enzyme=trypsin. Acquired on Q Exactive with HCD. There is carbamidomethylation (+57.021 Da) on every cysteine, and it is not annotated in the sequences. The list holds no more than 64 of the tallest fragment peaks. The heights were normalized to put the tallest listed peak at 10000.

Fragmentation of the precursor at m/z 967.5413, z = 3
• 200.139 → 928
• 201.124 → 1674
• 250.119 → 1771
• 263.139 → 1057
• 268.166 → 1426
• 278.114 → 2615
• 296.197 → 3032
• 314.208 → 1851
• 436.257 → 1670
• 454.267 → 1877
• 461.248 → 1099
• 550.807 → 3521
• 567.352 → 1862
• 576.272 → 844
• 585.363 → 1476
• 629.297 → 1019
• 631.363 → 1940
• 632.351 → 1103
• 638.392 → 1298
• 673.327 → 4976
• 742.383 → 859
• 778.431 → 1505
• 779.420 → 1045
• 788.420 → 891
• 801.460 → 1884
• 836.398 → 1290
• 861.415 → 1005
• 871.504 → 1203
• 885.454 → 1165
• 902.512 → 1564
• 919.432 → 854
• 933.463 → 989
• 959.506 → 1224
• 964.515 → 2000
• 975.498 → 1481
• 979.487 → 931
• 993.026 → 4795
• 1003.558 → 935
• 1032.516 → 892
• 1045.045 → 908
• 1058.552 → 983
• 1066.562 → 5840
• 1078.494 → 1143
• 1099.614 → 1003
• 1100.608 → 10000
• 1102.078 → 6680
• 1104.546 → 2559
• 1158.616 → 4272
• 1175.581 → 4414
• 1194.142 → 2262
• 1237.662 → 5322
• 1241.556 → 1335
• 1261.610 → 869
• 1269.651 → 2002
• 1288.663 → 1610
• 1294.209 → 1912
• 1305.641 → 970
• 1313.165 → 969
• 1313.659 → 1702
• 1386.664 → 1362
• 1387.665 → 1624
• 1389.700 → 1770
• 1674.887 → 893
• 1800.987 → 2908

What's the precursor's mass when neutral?
Subtract 1.00728 from the m/z and multiply the result by 3: 2899.602 Da.

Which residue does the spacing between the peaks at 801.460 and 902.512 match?
The peaks are 101.052 apart, matching threonine (T) with residue mass 101.048.

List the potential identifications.
ISILSALAFGGTVDRDALPTTGISALQGR, highly likely

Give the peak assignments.
- 201.124: b2+
- 296.197: b3-H2O+
- 314.208: b3+
- 550.807: y11++
- 567.352: b6-H2O+
- 585.363: b6+
- 778.431: y15++
- 801.460: y8+
- 902.512: y9+
- 964.515: y19++
- 993.026: y20++
- 1003.558: y10+
- 1066.562: y21++
- 1100.608: y11+
- 1102.078: y22++
- 1158.616: y23++
- 1194.142: y24++
- 1237.662: y25++
- 1294.209: y26++
- 1800.987: b18+

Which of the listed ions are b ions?
b2, b3, b6 and b18.